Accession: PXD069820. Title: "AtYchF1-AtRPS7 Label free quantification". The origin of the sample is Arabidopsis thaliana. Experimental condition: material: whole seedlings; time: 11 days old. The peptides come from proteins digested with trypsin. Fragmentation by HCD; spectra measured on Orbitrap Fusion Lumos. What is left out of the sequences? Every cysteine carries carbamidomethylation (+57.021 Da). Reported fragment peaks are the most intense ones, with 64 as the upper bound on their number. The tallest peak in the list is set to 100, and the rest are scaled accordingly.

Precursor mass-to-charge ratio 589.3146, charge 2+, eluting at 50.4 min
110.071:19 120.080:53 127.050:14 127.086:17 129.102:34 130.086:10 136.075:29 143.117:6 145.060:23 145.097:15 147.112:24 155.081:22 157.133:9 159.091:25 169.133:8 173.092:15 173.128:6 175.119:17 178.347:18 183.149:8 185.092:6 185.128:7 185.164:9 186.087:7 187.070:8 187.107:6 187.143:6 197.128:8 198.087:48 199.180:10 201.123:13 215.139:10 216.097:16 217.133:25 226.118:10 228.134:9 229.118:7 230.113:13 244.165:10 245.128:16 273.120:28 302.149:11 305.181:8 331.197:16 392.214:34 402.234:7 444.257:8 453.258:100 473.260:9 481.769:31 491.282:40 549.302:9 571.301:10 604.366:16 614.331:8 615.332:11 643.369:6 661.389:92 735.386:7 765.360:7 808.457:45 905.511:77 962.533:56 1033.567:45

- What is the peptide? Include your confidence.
  * (+43.01)-TAGPFGIVSGTK - 85%
* other - 15%

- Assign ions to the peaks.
  147.112 = y1, 305.181 = y3, 392.214 = y4, 491.282 = y5, 604.366 = y6, 661.389 = y7, 331.197 = y7^2+, 808.457 = y8, 905.511 = y9, 453.258 = y9^2+, 962.533 = y10, 481.769 = y10^2+, 1033.567 = y11, 145.060 = b1, 216.097 = b2, 273.120 = b3, 129.102 = y1-H2O, 130.086 = y1-NH3, 444.257 = y9-H2O^2+, 473.260 = y10-NH3^2+, 198.087 = b2-H2O, 127.086 = int GP-CO, 155.081 = int GP, 187.107 = int VS, 217.133 = int PF-CO, 226.118 = int AGP, 245.128 = int PF, 302.149 = int GPF, 120.080 = imm F

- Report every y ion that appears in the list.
  y1, y3, y4, y5, y6, y7, y8, y9, y10 and y11.